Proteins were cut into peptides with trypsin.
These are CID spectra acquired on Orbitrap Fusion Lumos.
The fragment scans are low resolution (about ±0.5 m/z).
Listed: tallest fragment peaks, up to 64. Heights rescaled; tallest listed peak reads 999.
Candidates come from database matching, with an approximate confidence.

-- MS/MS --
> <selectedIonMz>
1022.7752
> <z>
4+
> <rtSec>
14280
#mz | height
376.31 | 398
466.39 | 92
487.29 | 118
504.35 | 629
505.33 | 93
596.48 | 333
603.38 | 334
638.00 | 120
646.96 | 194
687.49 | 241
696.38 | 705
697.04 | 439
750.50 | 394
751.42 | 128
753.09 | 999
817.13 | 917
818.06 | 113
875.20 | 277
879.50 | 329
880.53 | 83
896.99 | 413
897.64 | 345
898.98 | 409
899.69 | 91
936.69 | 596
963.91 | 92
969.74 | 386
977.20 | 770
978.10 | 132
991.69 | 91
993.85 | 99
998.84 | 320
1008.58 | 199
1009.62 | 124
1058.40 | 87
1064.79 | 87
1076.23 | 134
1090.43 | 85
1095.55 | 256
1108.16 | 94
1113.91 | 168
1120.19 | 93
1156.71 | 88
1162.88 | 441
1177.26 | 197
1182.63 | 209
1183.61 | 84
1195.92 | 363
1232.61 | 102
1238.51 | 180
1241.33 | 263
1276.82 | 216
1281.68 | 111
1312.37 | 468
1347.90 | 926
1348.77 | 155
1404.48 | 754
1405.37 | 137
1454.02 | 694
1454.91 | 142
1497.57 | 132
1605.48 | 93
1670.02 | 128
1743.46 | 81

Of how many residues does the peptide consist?
33 amino acid residues.

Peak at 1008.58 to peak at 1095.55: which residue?
Gap 86.97: serine (S), residue mass 87.03.

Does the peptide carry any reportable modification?
Yes, it bears a TMT 6/10/11-plex tag on the N-terminus, carbamidomethylation on C13, carbamidomethylation on C14 and a TMT 6/10/11-plex tag on K33.

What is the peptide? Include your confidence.
[TMT6plex]-SRPVFDFLTVLQC[Carbamidomethyl]C[Carbamidomethyl]PTSDGAAAAIVSSEEFVQK[TMT6plex]
P(correct): 0.99

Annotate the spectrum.
376.31 -> y1 +K[TMT6plex], 504.35 -> y2 +Q, 603.38 -> y3 +V, 750.50 -> y4 +F, 879.50 -> y5 +E, 1008.58 -> y6 +E, 1095.55 -> y7 +S, 1182.63 -> y8 +S, 1281.68 -> y9 +V, 969.74 -> y17^2+, 466.39 -> b6^2+, 596.48 -> b8^2+ +FL, 646.96 -> b9^2+ +T, 696.38 -> b10^2+ +V, 753.09 -> b11^2+ +L, 817.13 -> b12^2+ +Q, 896.99 -> b13^2+ +C[Carbamidomethyl], 977.20 -> b14^2+ +C[Carbamidomethyl], 1076.23 -> b16^2+ +PT, 1177.26 -> b18^2+ +SD, 1241.33 -> b20^2+ +GA, 1276.82 -> b21^2+ +A, 1312.37 -> b22^2+ +A, 1347.90 -> b23^2+ +A, 1404.48 -> b24^2+ +I, 1454.02 -> b25^2+ +V, 1497.57 -> b26^2+ +S, 1605.48 -> b28^2+ +SE, 1670.02 -> b29^2+ +E, 1743.46 -> b30^2+ +F, 487.29 -> y2-NH3, 505.33 -> y2 13C, 751.42 -> y4 13C, 880.53 -> y5 13C, 1009.62 -> y6 13C, 1183.61 -> y8 13C

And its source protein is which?
Sterol carrier protein 2 (Scp2, P11915), residues 212 to 244 (not unique: other genes encoding it, 1).

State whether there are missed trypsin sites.
No, none.

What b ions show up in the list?
b6, b8, b9, b10, b11, b12, b13, b14, b16, b18, b20, b21, b22, b23, b24, b25, b26, b28, b29 and b30.